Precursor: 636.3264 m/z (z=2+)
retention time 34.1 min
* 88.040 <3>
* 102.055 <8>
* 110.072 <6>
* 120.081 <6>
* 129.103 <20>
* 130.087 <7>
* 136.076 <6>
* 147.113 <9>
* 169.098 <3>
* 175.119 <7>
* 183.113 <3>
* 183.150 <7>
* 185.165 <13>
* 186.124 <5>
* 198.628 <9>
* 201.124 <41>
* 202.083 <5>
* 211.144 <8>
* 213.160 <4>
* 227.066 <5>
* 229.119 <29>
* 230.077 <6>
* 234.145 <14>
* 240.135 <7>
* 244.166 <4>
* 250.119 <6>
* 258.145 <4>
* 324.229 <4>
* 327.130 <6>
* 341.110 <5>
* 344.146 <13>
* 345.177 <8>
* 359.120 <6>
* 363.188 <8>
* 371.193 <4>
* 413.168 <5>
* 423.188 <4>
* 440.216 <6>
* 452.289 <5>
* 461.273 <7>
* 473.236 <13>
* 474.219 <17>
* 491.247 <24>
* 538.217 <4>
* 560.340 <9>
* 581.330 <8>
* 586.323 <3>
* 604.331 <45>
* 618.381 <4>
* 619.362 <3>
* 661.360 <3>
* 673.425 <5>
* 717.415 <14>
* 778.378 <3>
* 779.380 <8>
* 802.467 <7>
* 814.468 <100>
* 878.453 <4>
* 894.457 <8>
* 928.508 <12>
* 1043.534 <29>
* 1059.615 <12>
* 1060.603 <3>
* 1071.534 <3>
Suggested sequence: VEDNPIIQESK
Match probability: 0.99
Chemical formula: C54H90N14O21; Precursor mass error: -1.8 ppm; Bonds covered: 9 of 10; Residues whose order the peaks leave open: V1-E2
Peak identities:
* 88.040 <3> = imm. D
* 102.055 <8> = imm. E
* 110.072 <6> = ?
* 120.081 <6> = ?
* 129.103 <20> = y1-H2O+
* 130.087 <7> = y1-NH3+
* 136.076 <6> = ?
* 147.113 <9> = y1+
* 169.098 <3> = ?
* 175.119 <7> = ?
* 183.113 <3> = ?
* 183.150 <7> = int(PI-CO)
* 185.165 <13> = ?
* 186.124 <5> = ?
* 198.628 <9> = ?
* 201.124 <41> = a2+
* 202.083 <5> = int(DN-CO)
* 211.144 <8> = int(PI)
* 213.160 <4> = ?
* 227.066 <5> = ?
* 229.119 <29> = b2+
* 230.077 <6> = int(DN)
* 234.145 <14> = y2+
* 240.135 <7> = ?
* 244.166 <4> = ?
* 250.119 <6> = ?
* 258.145 <4> = ?
* 324.229 <4> = int(PII)
* 327.130 <6> = int(DNP)
* 341.110 <5> = int(EDN-H2O)
* 344.146 <13> = b3+
* 345.177 <8> = y3-H2O+
* 359.120 <6> = int(EDN)
* 363.188 <8> = y3+
* 371.193 <4> = int(IQE)
* 413.168 <5> = ?
* 423.188 <4> = ?
* 440.216 <6> = int(DNPI)
* 452.289 <5> = int(PIIQ)
* 461.273 <7> = ?
* 473.236 <13> = y4-H2O+
* 474.219 <17> = y4-NH3+
* 491.247 <24> = y4+
* 538.217 <4> = b5-NH3+
* 560.340 <9> = ?
* 581.330 <8> = int(PIIQE)
* 586.323 <3> = y5-H2O+
* 604.331 <45> = y5+
* 618.381 <4> = ?
* 619.362 <3> = ?
* 661.360 <3> = ?
* 673.425 <5> = ?
* 717.415 <14> = y6+
* 778.378 <3> = ?
* 779.380 <8> = ?
* 802.467 <7> = ?
* 814.468 <100> = y7+
* 878.453 <4> = ?
* 894.457 <8> = ?
* 928.508 <12> = y8+
* 1043.534 <29> = y9+
* 1059.615 <12> = ?
* 1060.603 <3> = ?
* 1071.534 <3> = ?

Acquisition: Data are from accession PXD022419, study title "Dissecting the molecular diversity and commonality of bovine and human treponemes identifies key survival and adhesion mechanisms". Sample details: organism: Treponema phagedenis; material: cell pellet. Proteins were digested with trypsin. The mass spectrometer used for acquisition was Q Exactive.